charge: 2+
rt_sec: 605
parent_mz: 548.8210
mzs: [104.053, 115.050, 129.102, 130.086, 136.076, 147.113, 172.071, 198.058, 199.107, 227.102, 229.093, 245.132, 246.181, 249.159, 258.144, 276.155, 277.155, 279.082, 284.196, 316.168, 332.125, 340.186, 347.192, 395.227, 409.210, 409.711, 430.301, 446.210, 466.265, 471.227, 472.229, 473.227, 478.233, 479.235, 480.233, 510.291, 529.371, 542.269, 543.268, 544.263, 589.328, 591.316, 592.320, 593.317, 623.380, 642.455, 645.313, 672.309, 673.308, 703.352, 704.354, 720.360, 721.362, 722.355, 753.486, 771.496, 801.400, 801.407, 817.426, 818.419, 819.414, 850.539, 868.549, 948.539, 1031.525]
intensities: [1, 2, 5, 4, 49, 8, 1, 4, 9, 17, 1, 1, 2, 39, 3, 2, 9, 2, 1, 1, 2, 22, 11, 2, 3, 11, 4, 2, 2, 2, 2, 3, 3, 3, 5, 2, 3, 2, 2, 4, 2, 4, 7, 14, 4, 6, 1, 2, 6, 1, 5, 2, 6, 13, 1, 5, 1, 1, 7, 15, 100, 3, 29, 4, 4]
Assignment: GGNPELVALVK - secure
Molecular formula: C49H85N13O15
Monoisotopic mass: 1095.6288 Da
Share of listed intensity explained: 15%
Measured neutral mass: 1095.627 Da
Order taken from the database: A8-L9
Fragment ions: 115.050 b2 | 129.102 y1-H2O | 130.086 y1-NH3 | 147.113 y1 | 229.093 b3 | 246.181 y2 | 430.301 y4 | 529.371 y5 | 642.455 y6 | 720.360 b8-H2O | 753.486 y7-H2O | 771.496 y7 | 850.539 y8-H2O | 868.549 y8

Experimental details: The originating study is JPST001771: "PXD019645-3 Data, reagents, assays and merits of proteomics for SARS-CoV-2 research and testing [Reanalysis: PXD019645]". The sample: material: cells. Digested with trypsin. Recorded on Orbitrap Fusion Lumos.